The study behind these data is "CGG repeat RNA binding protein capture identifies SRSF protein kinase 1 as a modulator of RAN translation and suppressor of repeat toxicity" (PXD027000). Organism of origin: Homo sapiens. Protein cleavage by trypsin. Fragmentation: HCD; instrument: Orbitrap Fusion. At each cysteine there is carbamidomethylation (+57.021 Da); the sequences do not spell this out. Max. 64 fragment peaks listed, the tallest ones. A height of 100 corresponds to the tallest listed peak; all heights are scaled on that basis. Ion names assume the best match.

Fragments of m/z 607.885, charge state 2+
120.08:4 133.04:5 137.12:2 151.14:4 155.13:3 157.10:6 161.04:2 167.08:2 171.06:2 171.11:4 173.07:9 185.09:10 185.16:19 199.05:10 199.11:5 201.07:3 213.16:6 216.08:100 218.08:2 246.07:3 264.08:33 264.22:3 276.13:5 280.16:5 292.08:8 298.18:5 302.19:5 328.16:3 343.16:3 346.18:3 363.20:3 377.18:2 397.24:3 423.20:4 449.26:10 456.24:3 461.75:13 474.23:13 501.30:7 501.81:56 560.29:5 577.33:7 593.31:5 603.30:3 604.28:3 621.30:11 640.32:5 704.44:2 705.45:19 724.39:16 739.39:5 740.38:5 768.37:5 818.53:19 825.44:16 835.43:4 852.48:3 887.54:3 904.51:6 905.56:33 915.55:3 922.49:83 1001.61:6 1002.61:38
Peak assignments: {"y1": 151.14, "y2": 264.22, "y6": 705.45, "y7": 818.53, "y8": 905.56, "y9": 1002.61, "y9^2+": 501.81, "b2": 213.16, "b4": 397.24, "b8": 852.48, "y8-H2O": 887.54, "a2": 185.16, "internal LPS-H2O": 280.16, "internal LPS": 298.18, "internal VNE": 343.16}
Sequence: VLPSIVNEVLK(+4.03) (high)
Modifications: a SILAC label on K11; Elemental formula: C56H95[2H]4N13O16; Calculated mass: 1213.7584 Da; Bonds covered: 7 of 10; Protein match: Prohibitin-2 (PHB2, Q99623); Species: Homo sapiens; Precursor neutral mass: 1213.755 Da; Stretches of unproven order: V1-L2, V6-E8